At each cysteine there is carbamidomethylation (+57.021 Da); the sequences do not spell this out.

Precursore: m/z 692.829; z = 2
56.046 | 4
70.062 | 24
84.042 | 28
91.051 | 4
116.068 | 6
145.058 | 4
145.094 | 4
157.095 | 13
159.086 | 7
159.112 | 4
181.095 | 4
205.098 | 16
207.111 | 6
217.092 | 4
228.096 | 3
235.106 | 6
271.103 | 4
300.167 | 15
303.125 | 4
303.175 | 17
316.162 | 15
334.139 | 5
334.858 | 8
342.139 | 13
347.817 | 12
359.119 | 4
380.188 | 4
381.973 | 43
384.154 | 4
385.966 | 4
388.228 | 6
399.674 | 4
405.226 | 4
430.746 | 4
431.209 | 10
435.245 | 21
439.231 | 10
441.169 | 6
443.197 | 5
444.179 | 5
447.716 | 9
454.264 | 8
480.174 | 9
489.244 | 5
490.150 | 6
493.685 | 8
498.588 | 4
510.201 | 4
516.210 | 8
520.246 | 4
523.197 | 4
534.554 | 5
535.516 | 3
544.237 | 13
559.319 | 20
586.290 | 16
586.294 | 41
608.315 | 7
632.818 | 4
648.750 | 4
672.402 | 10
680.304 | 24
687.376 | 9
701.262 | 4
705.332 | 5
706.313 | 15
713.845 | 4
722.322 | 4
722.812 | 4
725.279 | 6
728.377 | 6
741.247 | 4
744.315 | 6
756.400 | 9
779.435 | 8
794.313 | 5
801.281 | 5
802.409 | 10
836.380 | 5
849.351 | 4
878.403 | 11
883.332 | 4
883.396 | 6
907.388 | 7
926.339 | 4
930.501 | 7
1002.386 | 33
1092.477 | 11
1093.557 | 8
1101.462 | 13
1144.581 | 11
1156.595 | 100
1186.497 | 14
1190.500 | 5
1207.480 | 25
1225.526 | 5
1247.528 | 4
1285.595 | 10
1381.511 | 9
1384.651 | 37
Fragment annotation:
608.315,b(5)
1285.595,y(11)
1384.651,parent
Best candidate: VEIHELGDEESK, 60%

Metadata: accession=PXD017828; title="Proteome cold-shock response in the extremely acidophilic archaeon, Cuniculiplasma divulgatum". The sample originates from Cuniculiplasma divulgatum. Sample details: strain: S5 (JCM 30642T); material: cells; medium: modified DSMZ medium 88. The proteins were cleaved with trypsin.